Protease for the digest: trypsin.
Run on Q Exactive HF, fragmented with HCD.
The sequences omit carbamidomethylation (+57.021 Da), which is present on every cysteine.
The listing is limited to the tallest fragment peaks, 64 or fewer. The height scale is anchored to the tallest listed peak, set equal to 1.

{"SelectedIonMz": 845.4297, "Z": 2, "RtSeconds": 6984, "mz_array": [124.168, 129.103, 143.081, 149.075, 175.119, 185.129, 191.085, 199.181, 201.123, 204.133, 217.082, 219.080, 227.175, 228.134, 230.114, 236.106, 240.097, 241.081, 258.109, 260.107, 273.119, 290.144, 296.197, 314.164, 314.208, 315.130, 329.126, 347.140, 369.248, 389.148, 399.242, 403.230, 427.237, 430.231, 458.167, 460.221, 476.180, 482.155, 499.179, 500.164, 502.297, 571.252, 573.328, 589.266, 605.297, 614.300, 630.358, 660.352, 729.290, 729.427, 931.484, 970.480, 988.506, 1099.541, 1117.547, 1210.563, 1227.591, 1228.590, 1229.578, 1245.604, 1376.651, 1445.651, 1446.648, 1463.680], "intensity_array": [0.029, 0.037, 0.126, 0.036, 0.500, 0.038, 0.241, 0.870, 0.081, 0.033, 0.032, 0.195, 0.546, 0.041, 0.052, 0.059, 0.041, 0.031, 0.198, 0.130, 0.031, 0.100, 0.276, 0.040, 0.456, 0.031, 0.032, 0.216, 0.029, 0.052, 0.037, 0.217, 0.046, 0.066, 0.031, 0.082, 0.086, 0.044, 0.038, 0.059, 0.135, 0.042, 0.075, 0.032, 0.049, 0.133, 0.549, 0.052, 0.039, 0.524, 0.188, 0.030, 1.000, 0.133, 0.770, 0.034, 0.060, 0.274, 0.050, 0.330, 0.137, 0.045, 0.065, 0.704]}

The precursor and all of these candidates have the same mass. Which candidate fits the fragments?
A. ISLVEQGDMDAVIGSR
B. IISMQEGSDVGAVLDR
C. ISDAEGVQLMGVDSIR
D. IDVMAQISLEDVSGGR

Best fit: B

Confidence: confident, 99%
What each peak is:
- 175.119: y1
- 191.085: internal SM-CO
- 199.181: a2
- 201.123: internal IS
- 219.080: internal SM
- 227.175: b2
- 228.134: internal VGA
- 230.114: internal QE-CO
- 240.097: internal QE-H2O
- 258.109: internal QE
- 260.107: internal MQ
- 273.119: y2-NH3
- 290.144: y2
- 296.197: b3-H2O
- 314.208: b3
- 315.130: internal QEG
- 329.126: internal SMQ-H2O
- 347.140: internal SMQ
- 389.148: internal MQE
- 403.230: y3
- 427.237: b4-H2O
- 460.221: internal ISMQ
- 476.180: internal SMQE
- 502.297: y4
- 573.328: y5
- 614.300: y12-H2O²⁺
- 630.358: y6
- 729.427: y7
- 931.484: y9
- 988.506: y10
- 1099.541: y11-H2O
- 1117.547: y11
- 1227.591: y12-H2O
- 1228.590: y12-NH3
- 1245.604: y12
- 1376.651: y13
- 1446.648: y14-NH3
- 1463.680: y14